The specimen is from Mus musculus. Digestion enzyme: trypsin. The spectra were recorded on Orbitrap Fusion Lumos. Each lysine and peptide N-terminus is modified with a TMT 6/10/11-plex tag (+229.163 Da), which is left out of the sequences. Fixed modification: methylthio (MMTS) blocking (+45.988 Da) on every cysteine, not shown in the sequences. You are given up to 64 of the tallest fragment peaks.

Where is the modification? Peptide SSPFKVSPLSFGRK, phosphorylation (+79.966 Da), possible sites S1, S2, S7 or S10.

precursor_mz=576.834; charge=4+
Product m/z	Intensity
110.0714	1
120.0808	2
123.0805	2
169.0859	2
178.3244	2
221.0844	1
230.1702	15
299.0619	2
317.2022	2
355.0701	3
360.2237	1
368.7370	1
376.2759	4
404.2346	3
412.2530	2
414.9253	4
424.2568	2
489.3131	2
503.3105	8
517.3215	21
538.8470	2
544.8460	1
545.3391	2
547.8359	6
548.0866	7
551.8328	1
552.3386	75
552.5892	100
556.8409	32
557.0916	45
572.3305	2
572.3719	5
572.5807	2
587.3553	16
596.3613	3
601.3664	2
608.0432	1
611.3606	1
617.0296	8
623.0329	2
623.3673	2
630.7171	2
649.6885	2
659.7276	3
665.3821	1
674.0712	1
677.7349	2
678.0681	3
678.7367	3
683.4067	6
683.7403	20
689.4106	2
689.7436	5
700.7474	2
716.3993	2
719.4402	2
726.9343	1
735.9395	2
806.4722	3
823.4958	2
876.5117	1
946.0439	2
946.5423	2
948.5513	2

S7 fits y5++ at 412.2530, y7++ at 517.3215 and y5 at 823.4958; the alternative, S10, fails to. What is seen for b2 at 404.2346 and b5++ at 503.3105 fits S7 and does not fit S2. The ions b1 at 317.2022, b2 at 404.2346 and b5++ at 503.3105 fit S7 and not S1. S7 carries the modification: SSPFKVS[+79.9663]PLSFGRK.

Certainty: 99%
Interpreted peaks: 120.0808: imm. F | 230.1702: cleaved tag | 317.2022: b1 | 360.2237: y4-NH3++ | 368.7370: y4++ | 376.2759: y1 | 404.2346: b2 | 412.2530: y5++ | 503.3105: b5++ | 517.3215: y7++ | 551.8328: y8-H3PO4++ | 552.3386: p-H3PO4++++ | 552.5892: p-H3PO4++++ isotope | 572.3305: p-H2O++++ | 572.3719: y3-NH3 | 572.5807: p-NH3++++ | 587.3553: b7-H3PO4++ | 601.3664: y9-H3PO4++ | 719.4402: y4-NH3 | 735.9395: b10-H3PO4++ | 806.4722: y5-NH3 | 823.4958: y5